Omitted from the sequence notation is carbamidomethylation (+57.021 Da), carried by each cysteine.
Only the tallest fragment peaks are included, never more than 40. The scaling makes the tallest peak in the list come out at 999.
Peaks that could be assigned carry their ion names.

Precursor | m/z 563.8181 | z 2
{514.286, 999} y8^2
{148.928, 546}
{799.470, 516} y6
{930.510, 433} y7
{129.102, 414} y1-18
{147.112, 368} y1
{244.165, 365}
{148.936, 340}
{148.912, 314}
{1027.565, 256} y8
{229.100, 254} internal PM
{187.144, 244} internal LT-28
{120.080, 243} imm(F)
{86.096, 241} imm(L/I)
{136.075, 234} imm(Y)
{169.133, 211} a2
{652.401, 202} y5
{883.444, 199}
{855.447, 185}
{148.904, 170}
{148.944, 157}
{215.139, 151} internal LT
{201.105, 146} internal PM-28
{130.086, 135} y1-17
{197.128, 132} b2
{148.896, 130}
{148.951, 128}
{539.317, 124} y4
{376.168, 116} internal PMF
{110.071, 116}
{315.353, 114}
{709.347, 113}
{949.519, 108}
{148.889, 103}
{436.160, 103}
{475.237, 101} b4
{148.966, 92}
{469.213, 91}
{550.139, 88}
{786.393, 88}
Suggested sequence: VPMFLTYKK
How sure: near certain, 99%
PTMs: none
Mass error: -3.5 ppm
Observed mass: 1125.622 Da
Order taken from the database: T6-K8

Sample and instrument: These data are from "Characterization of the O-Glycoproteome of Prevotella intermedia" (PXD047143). The sample originates from Prevotella intermedia ATCC 25611 = DSM 20706. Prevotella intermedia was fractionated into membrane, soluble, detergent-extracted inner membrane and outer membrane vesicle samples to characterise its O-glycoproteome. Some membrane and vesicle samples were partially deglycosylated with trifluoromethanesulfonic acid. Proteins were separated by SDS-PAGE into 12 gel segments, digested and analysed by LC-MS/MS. Experimental condition: strain: ATCC 25611. Proteolysis: trypsin. Acquisition instrument: Orbitrap Fusion Lumos.